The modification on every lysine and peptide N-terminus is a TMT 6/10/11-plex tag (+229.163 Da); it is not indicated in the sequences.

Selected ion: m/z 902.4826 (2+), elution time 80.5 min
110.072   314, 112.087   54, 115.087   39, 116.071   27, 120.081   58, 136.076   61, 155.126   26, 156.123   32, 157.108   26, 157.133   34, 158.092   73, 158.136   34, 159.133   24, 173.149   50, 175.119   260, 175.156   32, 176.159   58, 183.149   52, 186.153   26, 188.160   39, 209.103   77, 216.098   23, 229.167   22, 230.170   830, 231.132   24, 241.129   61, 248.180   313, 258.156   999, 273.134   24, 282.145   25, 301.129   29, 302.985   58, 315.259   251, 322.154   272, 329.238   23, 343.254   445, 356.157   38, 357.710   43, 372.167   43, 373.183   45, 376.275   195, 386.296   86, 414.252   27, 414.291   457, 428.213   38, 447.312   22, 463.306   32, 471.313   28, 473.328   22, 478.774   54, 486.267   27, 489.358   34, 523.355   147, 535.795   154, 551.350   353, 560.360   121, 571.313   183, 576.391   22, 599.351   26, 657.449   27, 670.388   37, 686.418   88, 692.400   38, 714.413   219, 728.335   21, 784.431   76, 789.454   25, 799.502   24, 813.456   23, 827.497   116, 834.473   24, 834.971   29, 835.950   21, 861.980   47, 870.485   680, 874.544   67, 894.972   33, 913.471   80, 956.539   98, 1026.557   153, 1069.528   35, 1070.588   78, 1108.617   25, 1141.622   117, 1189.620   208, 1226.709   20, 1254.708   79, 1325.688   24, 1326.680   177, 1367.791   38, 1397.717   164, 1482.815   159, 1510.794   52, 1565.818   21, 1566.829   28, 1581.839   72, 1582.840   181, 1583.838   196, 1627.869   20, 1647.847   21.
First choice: LAHYLENALLDM[+15.9949]R (99%)
Elemental formula: C77[13C]4H131N20[15N]O23S; Calculated monoisotopic mass: 1802.9552 Da; Precursor error: -2.5 ppm; Bonds covered: 12 of 12; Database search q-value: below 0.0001; Protein: Carnitine O-acetyltransferase (CRAT, A0A3Q2I4W3); Position in protein: 613-625
Peaks accounted for:
258.156	y2-CH4SO
230.170	tag ion
870.485	precursor-CH4SO++
414.291	b2
343.254	b1
551.350	b3
110.072	imm(H)
322.154	y2
175.119	y1
315.259	a1
714.413	b4
1189.620	y10-CH4SO
571.313	b8++
1326.680	y11-CH4SO
1397.717	y12-CH4SO
1482.815	b11
535.795	b7++
1026.557	y9-CH4SO
523.355	a3
1141.622	b8
827.497	b5
956.539	b6
686.418	a4
386.296	a2
913.471	y8-CH4SO
1254.708	b9
1070.588	b7
784.431	y7-CH4SO
158.092	y1-NH3
136.076	imm(Y)
112.087	imm(R-NH3)
478.774	b6++
373.183	y3-CH4SO
372.167	internal AHY
1367.791	b10
428.213	internal LENA
670.388	y6-CH4SO
486.267	y4-CH4SO
599.351	y5-CH4SO
157.108	y1-H2O
799.502	a5
1226.709	a9

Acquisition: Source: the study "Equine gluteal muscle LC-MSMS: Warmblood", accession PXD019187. Species of origin: Equus caballus. Experimental condition: strain: Warmblood; material: gluteus medius muscle; mixed groups: myofibrillar myopathy and control horses in one TMT10 set; extract: RIPA buffer protein extract, tryptic peptides. Protein digestion was performed with trypsin. Spectrometer: Q Exactive HF.